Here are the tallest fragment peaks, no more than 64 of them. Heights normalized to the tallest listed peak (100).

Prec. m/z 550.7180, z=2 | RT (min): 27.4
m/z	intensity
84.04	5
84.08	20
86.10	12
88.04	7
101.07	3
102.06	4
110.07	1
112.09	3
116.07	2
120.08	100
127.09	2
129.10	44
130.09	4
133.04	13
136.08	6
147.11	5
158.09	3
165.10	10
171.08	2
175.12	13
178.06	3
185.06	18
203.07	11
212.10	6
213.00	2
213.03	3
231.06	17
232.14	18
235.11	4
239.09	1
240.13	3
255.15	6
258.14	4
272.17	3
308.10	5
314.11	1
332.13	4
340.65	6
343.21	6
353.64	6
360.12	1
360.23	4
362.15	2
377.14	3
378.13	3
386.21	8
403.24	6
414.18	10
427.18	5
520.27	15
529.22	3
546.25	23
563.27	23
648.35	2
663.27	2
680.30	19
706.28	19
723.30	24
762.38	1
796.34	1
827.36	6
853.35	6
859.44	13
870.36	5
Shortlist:
1. DDFC[Carbamidomethyl]C[Carbamidomethyl]K[Carbamyl]GR (0.90)
Mods: carbamidomethylation on C4, carbamidomethylation on C5 and carbamylation on K6; Chemical formula: C42H65N15O16S2; Calculated mass: 1099.4175 Da; Cleavages seen: 6 of 7; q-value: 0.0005; From protein: Thaumatin-like protein (DPMN_098697, A0A9D4LCL7); Precursor neutral mass: 1099.421 Da; Order taken from the database: none
Annotated peaks:
84.04	5	?
84.08	20	?
86.10	12	?
88.04	7	a1
101.07	3	?
102.06	4	?
110.07	1	?
112.09	3	imm. R-NH3
116.07	2	?
120.08	100	imm. F
127.09	2	?
129.10	44	?
130.09	4	?
133.04	13	imm. C(cam)
136.08	6	?
147.11	5	?
158.09	3	y1-NH3
165.10	10	?
171.08	2	?
175.12	13	y1
178.06	3	?
185.06	18	?
203.07	11	a2
212.10	6	?
213.00	2	?
213.03	3	?
231.06	17	b2
232.14	18	y2
235.11	4	?
239.09	1	?
240.13	3	?
255.15	6	?
258.14	4	?
272.17	3	?
308.10	5	FC[Carbamidomethyl] internal
314.11	1	?
332.13	4	?
340.65	6	?
343.21	6	?
353.64	6	y5-NH3^2
360.12	1	b3-H2O
360.23	4	?
362.15	2	y5^2
377.14	3	?
378.13	3	b3
386.21	8	y3-NH3
403.24	6	y3
414.18	10	?
427.18	5	y6-NH3^2
520.27	15	?
529.22	3	?
546.25	23	y4-NH3
563.27	23	y4
648.35	2	?
663.27	2	?
680.30	19	?
706.28	19	y5-NH3
723.30	24	y5
762.38	1	?
796.34	1	?
827.36	6	?
853.35	6	y6-NH3
859.44	13	?
870.36	5	y6

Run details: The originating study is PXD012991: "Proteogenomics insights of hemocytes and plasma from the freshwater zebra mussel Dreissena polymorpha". The sample material stems from Dreissena polymorpha. enzyme=trypsin. Mass spectrometer used: Q Exactive.